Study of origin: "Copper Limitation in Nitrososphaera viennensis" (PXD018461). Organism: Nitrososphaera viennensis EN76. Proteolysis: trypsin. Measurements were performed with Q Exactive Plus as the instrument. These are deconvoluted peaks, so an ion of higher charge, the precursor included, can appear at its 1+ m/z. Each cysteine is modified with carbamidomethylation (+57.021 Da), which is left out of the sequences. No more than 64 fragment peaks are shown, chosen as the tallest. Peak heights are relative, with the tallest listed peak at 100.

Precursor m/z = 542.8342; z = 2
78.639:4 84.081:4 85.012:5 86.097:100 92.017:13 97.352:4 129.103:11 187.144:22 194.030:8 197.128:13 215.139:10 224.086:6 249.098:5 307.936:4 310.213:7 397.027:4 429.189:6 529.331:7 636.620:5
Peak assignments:
m/z 529.331: y5
m/z 215.139: b2 +IT
m/z 129.103: y1-H2O
m/z 197.128: b2-H2O
m/z 310.213: b3-H2O
m/z 187.144: a2
m/z 84.081: immonium K-NH3
m/z 86.097: immonium L/I
Rank 1: ITLVEPTLAK
Match probability: 60%
Observed mass: 1083.654 Da